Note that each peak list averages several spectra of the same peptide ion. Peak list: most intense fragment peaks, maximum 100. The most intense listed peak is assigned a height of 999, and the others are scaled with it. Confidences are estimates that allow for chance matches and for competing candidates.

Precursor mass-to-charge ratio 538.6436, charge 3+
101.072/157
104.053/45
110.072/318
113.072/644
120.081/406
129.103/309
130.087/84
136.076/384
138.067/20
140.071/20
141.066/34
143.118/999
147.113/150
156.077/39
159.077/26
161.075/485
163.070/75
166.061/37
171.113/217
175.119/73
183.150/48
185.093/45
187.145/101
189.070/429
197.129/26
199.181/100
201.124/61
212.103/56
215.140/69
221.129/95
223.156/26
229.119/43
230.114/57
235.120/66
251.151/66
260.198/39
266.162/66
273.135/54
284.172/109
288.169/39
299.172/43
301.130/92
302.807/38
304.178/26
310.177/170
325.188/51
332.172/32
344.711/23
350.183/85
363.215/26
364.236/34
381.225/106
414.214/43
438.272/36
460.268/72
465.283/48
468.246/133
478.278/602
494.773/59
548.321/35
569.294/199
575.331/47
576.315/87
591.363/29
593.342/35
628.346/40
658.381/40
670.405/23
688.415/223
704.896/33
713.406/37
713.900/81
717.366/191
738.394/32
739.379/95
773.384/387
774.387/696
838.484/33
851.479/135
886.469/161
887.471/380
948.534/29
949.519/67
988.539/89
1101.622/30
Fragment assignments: 147.11 = y1, 284.17 = y2, 381.23 = y3, 478.28 = y4, 591.36 = y5, 688.42 = y6, 344.71 = y6 2+, 851.48 = y7, 988.54 = y8, 494.77 = y8 2+, 1101.62 = y9, 658.38 = y11 2+, 171.11 = b2, 299.17 = b3, 129.10 = y1-H2O, 130.09 = y1-NH3, 266.16 = y2-H2O, 363.22 = y3-H2O, 460.27 = y4-H2O, 713.41 = y12-H2O 2+, 713.90 = y12-NH3 2+, 143.12 = a2, 332.17 = int. PPH, 364.24 = int. LIH, 414.21 = int. IHY, 465.28 = int. TLIH, 101.07 = imm Q, 110.07 = imm H, 136.08 = imm Y
Candidates, best first: {"GIQTLIHYPLPPHK": "confident"}
Modifications: none
Share of listed intensity explained: 41%
Residues the ladder does not order: G1-I2, T4-L5

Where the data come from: Source organism: Escherichia coli. Fragmented using HCD.